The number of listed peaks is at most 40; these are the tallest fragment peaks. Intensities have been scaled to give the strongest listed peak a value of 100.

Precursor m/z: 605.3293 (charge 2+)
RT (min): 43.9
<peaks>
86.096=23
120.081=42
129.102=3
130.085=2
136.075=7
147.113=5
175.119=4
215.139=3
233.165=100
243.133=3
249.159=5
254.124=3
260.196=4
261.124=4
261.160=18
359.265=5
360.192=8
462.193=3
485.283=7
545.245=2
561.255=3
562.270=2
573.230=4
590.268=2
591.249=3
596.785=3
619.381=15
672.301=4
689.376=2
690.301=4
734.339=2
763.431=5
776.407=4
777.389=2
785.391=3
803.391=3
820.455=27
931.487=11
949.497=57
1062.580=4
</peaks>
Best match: FIEGGSPYVLK (0.99)
Formula: C58H88N12O16
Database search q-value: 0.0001
Order not fixed by the main ion series: G5-S6, P7-Y8
Peak assignments:
- 147.113: y1
- 260.196: y2
- 359.265: y3
- 619.381: y5
- 763.431: y7
- 820.455: y8
- 949.497: y9
- 1062.580: y10
- 261.160: b2
- 129.102: y1-H2O
- 130.085: y1-NH3
- 931.487: y9-H2O
- 233.165: a2
- 215.139: int(IE-CO)
- 243.133: int(IE)
- 261.124: int(PY)
- 360.192: int(PYV)
- 86.096: L/I immonium
- 120.081: F immonium
- 136.075: Y immonium

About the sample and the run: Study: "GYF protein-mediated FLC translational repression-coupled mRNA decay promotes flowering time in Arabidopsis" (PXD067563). Species of origin: Arabidopsis thaliana. Experimental condition: material: seedlings; time: 1 week old; genotype: wild type; treatment: GFP-Trap pull-down; extract: GFP-Trap immunoprecipitate, on-bead digest. Proteins were subjected to digestion with trypsin. The fragmentation method was HCD, and the measurements were made on Orbitrap Eclipse.